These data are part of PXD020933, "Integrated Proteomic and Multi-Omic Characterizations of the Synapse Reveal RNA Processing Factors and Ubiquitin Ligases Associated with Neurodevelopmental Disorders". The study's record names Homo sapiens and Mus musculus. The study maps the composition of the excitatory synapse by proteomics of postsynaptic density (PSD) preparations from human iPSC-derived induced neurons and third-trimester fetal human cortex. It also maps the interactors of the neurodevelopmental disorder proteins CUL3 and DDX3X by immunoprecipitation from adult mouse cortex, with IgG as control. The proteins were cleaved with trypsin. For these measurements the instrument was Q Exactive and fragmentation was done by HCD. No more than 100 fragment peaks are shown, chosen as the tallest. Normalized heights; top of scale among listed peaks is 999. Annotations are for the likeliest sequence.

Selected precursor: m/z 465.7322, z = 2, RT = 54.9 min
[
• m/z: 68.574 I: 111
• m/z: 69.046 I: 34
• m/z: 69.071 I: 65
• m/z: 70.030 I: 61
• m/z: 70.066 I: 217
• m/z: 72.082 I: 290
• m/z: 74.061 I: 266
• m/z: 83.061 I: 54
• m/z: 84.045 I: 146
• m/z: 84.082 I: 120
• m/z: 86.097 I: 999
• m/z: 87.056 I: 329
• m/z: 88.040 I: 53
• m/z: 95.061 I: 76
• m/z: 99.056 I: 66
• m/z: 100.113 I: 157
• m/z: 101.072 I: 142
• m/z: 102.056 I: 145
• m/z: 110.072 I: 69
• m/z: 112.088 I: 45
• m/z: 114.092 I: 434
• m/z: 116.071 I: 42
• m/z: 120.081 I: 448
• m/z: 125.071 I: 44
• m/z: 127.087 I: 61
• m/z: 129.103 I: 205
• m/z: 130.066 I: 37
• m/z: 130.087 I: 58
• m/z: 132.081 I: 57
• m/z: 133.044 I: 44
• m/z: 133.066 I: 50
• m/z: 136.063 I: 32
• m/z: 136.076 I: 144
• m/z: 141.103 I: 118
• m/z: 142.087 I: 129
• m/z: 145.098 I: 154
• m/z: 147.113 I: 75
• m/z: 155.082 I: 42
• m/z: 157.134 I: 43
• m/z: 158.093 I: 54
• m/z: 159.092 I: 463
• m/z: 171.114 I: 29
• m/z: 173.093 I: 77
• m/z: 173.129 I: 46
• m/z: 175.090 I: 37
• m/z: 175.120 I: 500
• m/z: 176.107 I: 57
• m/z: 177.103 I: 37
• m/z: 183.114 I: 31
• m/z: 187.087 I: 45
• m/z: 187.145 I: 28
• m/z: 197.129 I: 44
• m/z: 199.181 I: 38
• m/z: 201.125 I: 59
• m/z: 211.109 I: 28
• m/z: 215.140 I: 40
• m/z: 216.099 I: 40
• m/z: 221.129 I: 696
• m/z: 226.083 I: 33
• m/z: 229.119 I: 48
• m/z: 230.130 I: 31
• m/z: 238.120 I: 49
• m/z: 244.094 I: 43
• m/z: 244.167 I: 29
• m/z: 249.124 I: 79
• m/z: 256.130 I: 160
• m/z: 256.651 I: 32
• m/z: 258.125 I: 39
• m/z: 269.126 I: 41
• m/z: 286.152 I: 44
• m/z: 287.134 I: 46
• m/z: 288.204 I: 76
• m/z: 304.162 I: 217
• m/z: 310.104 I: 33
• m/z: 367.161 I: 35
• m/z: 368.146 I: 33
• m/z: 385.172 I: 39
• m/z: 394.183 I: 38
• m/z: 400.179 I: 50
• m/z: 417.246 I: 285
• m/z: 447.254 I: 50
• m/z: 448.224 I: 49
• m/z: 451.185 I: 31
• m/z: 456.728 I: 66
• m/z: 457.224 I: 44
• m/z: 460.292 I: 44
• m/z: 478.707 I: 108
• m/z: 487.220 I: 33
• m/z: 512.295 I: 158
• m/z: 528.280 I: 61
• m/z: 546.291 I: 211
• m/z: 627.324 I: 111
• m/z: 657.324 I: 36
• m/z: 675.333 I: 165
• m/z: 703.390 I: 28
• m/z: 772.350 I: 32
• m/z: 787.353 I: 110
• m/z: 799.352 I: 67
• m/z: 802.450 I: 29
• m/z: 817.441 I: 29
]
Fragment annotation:
* 175.120 = y1
* 304.162 = y2
* 417.246 = y3
* 546.291 = y4
* 675.333 = y5
* 142.087 = b1
* 256.130 = b2
* 385.172 = b3
* 158.093 = y1-NH3
* 286.152 = y2-H2O
* 287.134 = y2-NH3
* 528.280 = y4-H2O
* 657.324 = y5-H2O
* 772.350 = y6-NH3
* 238.120 = b2-H2O
* 367.161 = b3-H2O
* 368.146 = b3-NH3
* 114.092 = a1
* 456.728 = prec-H2O++
* 84.045 = Imm-E-H2O
* 86.097 = Imm-L/I
* 87.056 = Imm-N
* 102.056 = Imm-E
* 112.088 = Imm-R-NH3
First choice: (+27.99)-INEEIER (good)
Molecular formula: C38H63N11O16; Monoisotopic mass: 929.4454 Da; Precursor error: +4.7 ppm; Cleavages seen: 6 of 6; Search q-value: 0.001; Residues whose order the peaks leave open: none